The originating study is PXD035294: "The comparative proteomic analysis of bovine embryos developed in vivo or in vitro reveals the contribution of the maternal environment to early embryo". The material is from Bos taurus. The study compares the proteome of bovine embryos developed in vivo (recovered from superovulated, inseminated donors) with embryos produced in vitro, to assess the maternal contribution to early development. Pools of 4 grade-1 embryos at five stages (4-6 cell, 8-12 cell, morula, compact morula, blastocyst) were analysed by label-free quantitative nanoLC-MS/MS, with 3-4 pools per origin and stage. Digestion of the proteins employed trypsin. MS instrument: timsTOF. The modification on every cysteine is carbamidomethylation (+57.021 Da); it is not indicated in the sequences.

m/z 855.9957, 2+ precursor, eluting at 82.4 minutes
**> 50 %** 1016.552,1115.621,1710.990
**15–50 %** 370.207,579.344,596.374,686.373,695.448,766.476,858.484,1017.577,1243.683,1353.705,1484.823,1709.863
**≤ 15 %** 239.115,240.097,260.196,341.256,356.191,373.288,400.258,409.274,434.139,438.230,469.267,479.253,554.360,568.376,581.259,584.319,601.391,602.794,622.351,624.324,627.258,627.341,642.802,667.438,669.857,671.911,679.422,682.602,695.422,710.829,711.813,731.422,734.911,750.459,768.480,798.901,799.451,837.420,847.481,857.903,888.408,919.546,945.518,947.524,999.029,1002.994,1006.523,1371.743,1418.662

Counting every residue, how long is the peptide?
Residues: 15.

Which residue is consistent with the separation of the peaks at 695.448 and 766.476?
A difference of 71.028 is observed; it matches alanine (A), residue mass 71.037.

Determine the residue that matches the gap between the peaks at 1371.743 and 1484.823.
Peak-to-peak difference 113.080; matches leucine or isoleucine (L/I), residue mass 113.084.

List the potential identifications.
{"LLLQQVASQEDILLK": "99%"}

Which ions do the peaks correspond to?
[(260.196, "y2+"), (356.191, "internal-QQV"), (370.207, "internal-LQQ"), (373.288, "y3+"), (568.376, "a5+"), (579.344, "b5-NH3+"), (596.374, "b5+"), (601.391, "y5+"), (622.351, "y11++"), (686.373, "y12++"), (695.448, "b6+"), (766.476, "b7+"), (799.451, "y14++"), (847.481, "parent-NH3++"), (858.484, "y7+"), (945.518, "y8+"), (1016.552, "y9+"), (1115.621, "y10+"), (1243.683, "y11+"), (1353.705, "y12-H2O+"), (1371.743, "y12+"), (1484.823, "y13+"), (1710.990, "parent+")]

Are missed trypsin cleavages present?
No missed sites.